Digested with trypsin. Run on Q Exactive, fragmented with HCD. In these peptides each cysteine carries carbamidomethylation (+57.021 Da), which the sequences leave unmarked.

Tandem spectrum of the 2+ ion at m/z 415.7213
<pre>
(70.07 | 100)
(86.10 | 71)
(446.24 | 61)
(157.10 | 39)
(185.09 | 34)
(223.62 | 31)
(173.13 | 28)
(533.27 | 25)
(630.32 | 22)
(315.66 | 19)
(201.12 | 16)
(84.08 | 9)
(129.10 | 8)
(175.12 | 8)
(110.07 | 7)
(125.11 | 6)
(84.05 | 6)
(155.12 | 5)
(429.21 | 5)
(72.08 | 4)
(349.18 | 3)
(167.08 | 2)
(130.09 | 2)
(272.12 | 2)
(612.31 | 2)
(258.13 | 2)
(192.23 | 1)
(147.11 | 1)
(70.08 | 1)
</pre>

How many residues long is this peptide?
Number of residues: 8.

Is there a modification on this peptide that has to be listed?
None.

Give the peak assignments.
  70.07 P immonium
  86.10 L/I immonium
  446.24 y4
  157.10 int SP-CO
  185.09 int SP
  223.62 y4++
  173.13 a2
  533.27 y5
  630.32 y6
  315.66 y6++
  201.12 b2
  175.12 y1
  429.21 y4-NH3
  349.18 y3
  167.08 int SP-H2O
  272.12 int SPS
  612.31 y6-H2O
  258.13 y5-H2O++

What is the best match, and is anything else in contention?
LSPSPSSR
Certainty: confident, 99%

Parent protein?
Lamin-B1 (LMNB1, P20700), residues 390 to 397; it is shared, with other genes numbering 1.